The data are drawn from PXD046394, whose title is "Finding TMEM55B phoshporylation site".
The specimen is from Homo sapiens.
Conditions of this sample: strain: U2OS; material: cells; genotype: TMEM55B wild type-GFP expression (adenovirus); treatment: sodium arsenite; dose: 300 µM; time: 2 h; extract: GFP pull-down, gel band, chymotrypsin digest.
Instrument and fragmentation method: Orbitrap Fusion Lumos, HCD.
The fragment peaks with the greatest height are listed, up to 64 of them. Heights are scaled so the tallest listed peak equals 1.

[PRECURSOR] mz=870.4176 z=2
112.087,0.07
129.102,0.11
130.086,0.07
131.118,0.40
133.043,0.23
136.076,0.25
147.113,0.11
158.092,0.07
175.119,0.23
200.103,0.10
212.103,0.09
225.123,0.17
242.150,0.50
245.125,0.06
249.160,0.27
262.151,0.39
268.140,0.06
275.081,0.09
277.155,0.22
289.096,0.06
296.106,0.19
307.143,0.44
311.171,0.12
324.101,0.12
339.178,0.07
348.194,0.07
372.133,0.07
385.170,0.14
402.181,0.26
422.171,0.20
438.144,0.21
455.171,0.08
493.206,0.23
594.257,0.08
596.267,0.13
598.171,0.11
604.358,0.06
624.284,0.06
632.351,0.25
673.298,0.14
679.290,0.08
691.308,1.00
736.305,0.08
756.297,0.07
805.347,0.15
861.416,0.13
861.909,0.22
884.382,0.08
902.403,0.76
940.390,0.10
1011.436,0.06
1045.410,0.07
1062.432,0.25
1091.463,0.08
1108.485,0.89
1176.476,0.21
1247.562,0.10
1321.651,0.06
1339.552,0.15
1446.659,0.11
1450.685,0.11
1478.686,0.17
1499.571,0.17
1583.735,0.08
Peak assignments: y1 = 175.119 | y2 = 262.151 | y6 = 736.305 | y8 = 940.390 | y9 = 1011.436 | y10 = 1108.485 | b2 = 277.155 | b3 = 348.194 | b5 = 632.351 | b13 = 1478.686 | y1-NH3 = 158.092 | y2-NH3 = 245.125 | y10-NH3 = 1091.463 | y11-NH3 = 1247.562 | y11-NH3++ = 624.284 | y13-NH3 = 1446.659 | a2 = 249.160 | a5 = 604.358 | a13 = 1450.685 | prec-H2O++ = 861.416 | prec-NH3++ = 861.909 | imm R-NH3 = 112.087 | imm C(cam) = 133.043 | imm Y = 136.076
Top candidate: LYAQRPAGFGC[Carbamidomethyl]QESR - almost certain, 99%
Modifications: carbamidomethylation on C11 | Formula: C74H114N24O23S | Explained intensity: 36% | Cleavages seen: 8 of 14 | Neutral mass: 1738.821 Da | Residues whose order the peaks leave open: L1-Y2, Q4-R5, G8-F9, G10-E13